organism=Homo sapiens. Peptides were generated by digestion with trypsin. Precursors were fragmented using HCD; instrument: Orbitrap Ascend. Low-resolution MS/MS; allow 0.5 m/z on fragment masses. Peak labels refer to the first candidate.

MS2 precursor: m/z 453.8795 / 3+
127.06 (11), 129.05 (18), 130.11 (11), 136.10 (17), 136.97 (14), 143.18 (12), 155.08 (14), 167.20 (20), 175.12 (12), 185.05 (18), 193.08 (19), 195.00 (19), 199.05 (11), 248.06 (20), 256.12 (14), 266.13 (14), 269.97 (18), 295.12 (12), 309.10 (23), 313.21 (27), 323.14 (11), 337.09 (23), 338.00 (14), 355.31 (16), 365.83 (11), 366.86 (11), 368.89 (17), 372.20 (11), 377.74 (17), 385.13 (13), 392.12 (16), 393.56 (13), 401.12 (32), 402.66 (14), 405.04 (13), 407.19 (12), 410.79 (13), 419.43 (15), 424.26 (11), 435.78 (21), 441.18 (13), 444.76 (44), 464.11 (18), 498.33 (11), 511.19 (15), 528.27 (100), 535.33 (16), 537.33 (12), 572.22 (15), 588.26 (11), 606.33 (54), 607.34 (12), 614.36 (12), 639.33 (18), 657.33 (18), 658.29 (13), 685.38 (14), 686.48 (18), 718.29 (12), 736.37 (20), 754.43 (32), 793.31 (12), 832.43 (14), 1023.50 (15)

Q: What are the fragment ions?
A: 185.05 = y1; 313.21 = y2; 441.18 = y3; 528.27 = y4; 657.33 = y5; 754.43 = y6; 377.74 = y6++; 1023.50 = y9; 143.18 = b2; 337.09 = b4; 606.33 = b7; 832.43 = b9; 424.26 = y3-NH3; 639.33 = y5-H2O; 588.26 = b12++ or b7-H2O; 607.34 = b7 iso1

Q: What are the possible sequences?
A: AAGHPGDPESQQR(+10.01)
Reliability: 99%

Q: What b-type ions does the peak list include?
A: b2, b4, b7 and b9.

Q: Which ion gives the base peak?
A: The ion y4 gives the peak at m/z 528.27; it corresponds to the last 4 residues (SQQR), charge 1+.

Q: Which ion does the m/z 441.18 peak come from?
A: m/z 441.18 is labelled y3, which refers to the last 3 residues (QQR), charge 1+.